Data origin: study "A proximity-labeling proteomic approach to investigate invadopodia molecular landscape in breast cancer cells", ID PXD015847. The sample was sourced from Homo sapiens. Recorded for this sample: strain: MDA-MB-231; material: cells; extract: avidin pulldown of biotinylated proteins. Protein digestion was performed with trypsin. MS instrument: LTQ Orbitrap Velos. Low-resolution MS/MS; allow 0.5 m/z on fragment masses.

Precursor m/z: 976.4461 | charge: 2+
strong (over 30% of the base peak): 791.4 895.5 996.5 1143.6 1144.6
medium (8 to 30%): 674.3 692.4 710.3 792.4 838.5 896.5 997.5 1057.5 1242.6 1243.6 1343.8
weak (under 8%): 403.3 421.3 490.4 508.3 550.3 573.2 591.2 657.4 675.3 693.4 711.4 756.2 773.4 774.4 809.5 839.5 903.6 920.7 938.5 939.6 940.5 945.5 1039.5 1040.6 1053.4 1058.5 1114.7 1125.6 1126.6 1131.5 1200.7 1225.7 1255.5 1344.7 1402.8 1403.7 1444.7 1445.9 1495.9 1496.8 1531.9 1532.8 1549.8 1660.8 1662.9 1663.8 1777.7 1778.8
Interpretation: [Carbamidomethyl]-FSESTTVFTGQC[Carbamidomethyl]FIDR, tentative; else FSE[Carbamidomethyl]STTVFTGQC[Carbamidomethyl]FIDR, speculative
The doubt is over which residue is modified.
Precursor neutral mass: 1950.878 Da
Interpreted peaks (best match): 550.3 (y4); 838.5 (y6); 895.5 (y7); 996.5 (y8); 1143.6 (y9); 1343.8 (y11); 1444.7 (y12); 1660.8 (y14); 421.3 (b3); 508.3 (b4); 809.5 (b7); 1057.5 (b9); 1114.7 (b10); 1402.8 (b12); 1662.9 (b14); 1777.7 (b15); 1125.6 (y9-H2O); 591.2 (b5-H2O); 791.4 (b7-H2O); 938.5 (b8-H2O); 1039.5 (b9-H2O); 692.4 (b6-H2O or y5-H2O); 710.3 (y5 or b6); 1242.6 (y10 or b11); 792.4 (b7-H2O iso1); 839.5 (y6 iso1); 896.5 (y7 iso1); 997.5 (y8 iso1); 1040.6 (b9-H2O iso1); 1058.5 (b9 iso1); 1144.6 (y9 iso1); 1344.7 (y11 iso1); 1403.7 (b12 iso1); 1445.9 (y12 iso1); 1663.8 (b14 iso1); 1778.8 (b15 iso1)